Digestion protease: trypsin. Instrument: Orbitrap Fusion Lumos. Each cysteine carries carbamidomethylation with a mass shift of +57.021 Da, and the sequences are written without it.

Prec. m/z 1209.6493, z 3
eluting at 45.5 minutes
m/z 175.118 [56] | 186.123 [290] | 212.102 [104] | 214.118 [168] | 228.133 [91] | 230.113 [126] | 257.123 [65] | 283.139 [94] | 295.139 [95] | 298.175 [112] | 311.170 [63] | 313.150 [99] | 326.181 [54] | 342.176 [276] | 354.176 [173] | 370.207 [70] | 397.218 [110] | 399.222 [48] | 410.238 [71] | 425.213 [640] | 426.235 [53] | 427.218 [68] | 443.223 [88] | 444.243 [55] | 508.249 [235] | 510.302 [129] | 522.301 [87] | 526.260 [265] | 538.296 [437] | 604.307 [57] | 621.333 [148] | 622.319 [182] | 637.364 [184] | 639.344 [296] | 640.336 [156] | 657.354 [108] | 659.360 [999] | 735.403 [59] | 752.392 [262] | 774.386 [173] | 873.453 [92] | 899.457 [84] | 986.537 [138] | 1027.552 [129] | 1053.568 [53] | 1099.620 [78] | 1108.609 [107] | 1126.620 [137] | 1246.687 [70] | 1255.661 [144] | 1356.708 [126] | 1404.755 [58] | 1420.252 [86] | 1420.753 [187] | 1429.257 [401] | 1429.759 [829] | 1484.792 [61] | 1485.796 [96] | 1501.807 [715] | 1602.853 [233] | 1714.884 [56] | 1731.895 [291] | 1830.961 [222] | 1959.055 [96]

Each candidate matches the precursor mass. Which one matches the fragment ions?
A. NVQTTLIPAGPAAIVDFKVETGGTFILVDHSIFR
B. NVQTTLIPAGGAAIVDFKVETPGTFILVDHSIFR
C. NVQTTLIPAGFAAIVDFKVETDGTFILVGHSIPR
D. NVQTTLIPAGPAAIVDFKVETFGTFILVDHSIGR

Option B. b and y ions matched: 16 for A, 22 for B, 8 for C and 7 for D.

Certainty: 99%
Peak assignments: 175.118 y1, 186.123 a2, 212.102 internal QT-H2O, 214.118 b2, 228.133 internal VQ, 230.113 internal QT, 257.123 internal AGGA, 283.139 internal PAGG, 342.176 b3, 354.176 internal PAGGA, 399.222 internal AIVD, 425.213 b4-H2O, 427.218 internal VETP, 443.223 b4, 444.243 internal QTTL, 522.301 y4, 526.260 b5-H2O, 639.344 b6-H2O, 657.354 b6, 659.360 y5, 774.386 y6, 873.453 y7, 986.537 y8, 1053.568 y18 2+, 1099.620 y9, 1246.687 y10, 1255.661 b25-H2O 2+, 1404.755 y12, 1420.252 y27-H2O 2+, 1420.753 y27-NH3 2+, 1429.257 y27 2+, 1429.759 y27 2+ 13C, 1484.792 b29 2+, 1485.796 y28 2+, 1501.807 y13, 1602.853 y14, 1714.884 y15-NH3, 1731.895 y15, 1830.961 y16, 1959.055 y17